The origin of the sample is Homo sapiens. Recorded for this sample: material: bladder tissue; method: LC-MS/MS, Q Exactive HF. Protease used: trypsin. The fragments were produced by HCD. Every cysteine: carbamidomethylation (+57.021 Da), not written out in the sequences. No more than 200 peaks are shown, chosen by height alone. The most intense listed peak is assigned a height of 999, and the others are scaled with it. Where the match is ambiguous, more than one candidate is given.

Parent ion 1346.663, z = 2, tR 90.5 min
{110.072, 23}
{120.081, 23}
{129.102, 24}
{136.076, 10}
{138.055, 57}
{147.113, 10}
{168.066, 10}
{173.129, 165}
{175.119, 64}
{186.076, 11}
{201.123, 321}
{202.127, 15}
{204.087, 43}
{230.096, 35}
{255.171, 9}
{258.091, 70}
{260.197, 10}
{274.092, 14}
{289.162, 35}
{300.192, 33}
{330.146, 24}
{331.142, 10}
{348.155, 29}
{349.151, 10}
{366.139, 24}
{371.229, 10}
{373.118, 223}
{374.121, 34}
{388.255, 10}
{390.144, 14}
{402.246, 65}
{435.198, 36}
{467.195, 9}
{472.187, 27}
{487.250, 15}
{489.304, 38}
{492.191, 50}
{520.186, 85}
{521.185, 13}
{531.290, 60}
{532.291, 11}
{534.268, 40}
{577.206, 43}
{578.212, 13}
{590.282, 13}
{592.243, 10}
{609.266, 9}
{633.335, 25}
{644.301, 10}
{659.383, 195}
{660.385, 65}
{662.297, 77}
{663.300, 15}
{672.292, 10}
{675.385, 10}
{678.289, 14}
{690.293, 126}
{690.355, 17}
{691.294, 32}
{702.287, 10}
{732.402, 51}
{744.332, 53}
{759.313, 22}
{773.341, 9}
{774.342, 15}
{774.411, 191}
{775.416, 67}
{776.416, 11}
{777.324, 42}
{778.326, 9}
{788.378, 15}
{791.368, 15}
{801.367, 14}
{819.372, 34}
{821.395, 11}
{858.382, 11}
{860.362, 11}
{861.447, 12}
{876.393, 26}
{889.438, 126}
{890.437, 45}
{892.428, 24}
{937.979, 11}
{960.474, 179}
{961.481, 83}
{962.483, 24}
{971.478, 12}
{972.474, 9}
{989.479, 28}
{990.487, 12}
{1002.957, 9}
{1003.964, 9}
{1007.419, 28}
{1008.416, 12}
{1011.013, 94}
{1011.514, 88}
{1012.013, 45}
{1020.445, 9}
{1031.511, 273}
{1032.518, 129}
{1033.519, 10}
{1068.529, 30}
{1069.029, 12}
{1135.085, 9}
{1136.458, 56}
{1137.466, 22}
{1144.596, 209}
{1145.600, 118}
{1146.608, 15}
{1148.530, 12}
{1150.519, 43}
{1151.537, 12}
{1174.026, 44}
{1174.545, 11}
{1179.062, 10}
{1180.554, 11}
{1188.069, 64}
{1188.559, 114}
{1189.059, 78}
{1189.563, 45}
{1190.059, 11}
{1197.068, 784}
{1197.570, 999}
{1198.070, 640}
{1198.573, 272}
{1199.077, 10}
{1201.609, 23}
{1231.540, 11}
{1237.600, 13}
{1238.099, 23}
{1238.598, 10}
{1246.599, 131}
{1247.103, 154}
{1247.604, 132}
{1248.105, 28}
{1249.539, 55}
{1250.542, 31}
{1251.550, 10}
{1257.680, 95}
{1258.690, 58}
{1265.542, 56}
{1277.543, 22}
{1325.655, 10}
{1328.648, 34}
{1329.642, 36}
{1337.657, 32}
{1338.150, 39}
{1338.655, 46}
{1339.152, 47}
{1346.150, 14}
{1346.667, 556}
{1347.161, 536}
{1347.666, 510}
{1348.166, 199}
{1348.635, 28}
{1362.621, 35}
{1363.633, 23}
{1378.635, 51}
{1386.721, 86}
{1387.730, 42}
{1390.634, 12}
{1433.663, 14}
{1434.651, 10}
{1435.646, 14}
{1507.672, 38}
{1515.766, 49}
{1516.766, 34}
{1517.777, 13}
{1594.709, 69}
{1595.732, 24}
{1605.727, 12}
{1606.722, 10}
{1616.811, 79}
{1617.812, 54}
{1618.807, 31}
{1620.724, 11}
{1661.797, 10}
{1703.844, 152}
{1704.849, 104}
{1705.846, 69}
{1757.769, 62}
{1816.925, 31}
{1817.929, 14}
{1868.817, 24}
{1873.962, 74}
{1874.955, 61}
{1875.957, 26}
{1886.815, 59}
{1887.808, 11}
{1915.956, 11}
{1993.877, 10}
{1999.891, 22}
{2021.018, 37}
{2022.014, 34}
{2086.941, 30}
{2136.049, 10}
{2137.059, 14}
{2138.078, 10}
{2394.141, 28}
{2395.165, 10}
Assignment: TVVPCDFGLSTEEILAADDKELNR
Reliability: very strong
Intensity explained: 82%
Bond coverage: 21 of 23
From protein: Protein KRI1 homolog (KRI1, Q8N9T8)
Residues: 527-550
Taxon: Homo sapiens
Precursor neutral mass: 2691.311 Da
Order not fixed by the main ion series: T1-V2, P4-C5
Assigned peaks: 120.081 = F immonium | 173.129 = a2 | 175.119 = y1 | 201.123 = b2 | 202.127 = b2 M+1 | 230.096 = PC-CO internal | 258.091 = PC internal | 289.162 = y2 | 300.192 = b3 | 371.229 = KEL internal | 373.118 = PCD internal | 374.121 = PCD internal M+1 | 402.246 = y3 | 472.187 = VPCD internal | 520.186 = PCDF internal | 521.185 = PCDF internal M+1 | 531.290 = y4 | 532.291 = y4 M+1 | 577.206 = PCDFG internal | 578.212 = PCDFG internal M+1 | 659.383 = y5 | 660.385 = y5 M+1 | 690.293 = PCDFGL internal | 691.294 = PCDFGL internal M+1 | 774.411 = y6 | 775.416 = y6 M+1 | 776.416 = y6 M+2 | 801.367 = b7-H2O | 819.372 = b7 | 858.382 = b8-H2O | 876.393 = b8 | 889.438 = y7 | 890.437 = y7 M+1 | 960.474 = y8 | 961.481 = a9 | 962.483 = a9 M+1 | 989.479 = b9 | 990.487 = b9 M+1 | 1011.013 = y18^2 | 1011.514 = y18^2 M+1 | 1012.013 = y18^2 M+2 | 1031.511 = y9 | 1032.518 = y9 M+1 | 1033.519 = y9 M+2 | 1068.529 = y19^2 | 1069.029 = y19^2 M+1 | 1144.596 = y10 | 1145.600 = y10 M+1 | 1146.608 = y10 M+2 | 1188.069 = y21-H2O^2 | 1188.559 = y21-NH3^2 | 1189.059 = y21-NH3^2 M+1 | 1189.563 = y21-NH3^2 M+2 | 1190.059 = y21-NH3^2 M+3 | 1197.068 = y21^2 | 1197.570 = y21^2 M+1 | 1198.070 = y21^2 M+2 | 1198.573 = y21^2 M+3 | 1237.600 = y22-H2O^2 | 1238.099 = y22-NH3^2 | 1238.598 = y22-NH3^2 M+1 | 1246.599 = y22^2 | 1247.103 = y22^2 M+1 | 1247.604 = y22^2 M+2 | 1248.105 = y22^2 M+3 | 1257.680 = y11 | 1258.690 = y11 M+1 | 1337.657 = parent-H2O^2 | 1338.150 = parent-H2O^2 M+1 | 1338.655 = parent-H2O^2 M+2 | 1339.152 = parent-H2O^2 M+3 | 1346.667 = parent^2 | 1347.161 = parent^2 M+1 | 1347.666 = parent^2 M+2 | 1348.166 = parent^2 M+3 | 1386.721 = y12 | 1387.730 = y12 M+1 | 1435.646 = b13 | 1515.766 = y13 | 1516.766 = y13 M+1 | 1517.777 = y13 M+2 | 1616.811 = y14 | 1617.812 = y14 M+1 | 1618.807 = y14 M+2 | 1661.797 = b15 | 1703.844 = y15 | 1704.849 = y15 M+1 | 1705.846 = y15 M+2 | 1816.925 = y16 | 1817.929 = y16 M+1 | 1873.962 = y17 | 1874.955 = y17 M+1 | 1875.957 = y17 M+2 | 2021.018 = y18 | 2022.014 = y18 M+1 | 2136.049 = y19 | 2137.059 = y19 M+1 | 2138.078 = y19 M+2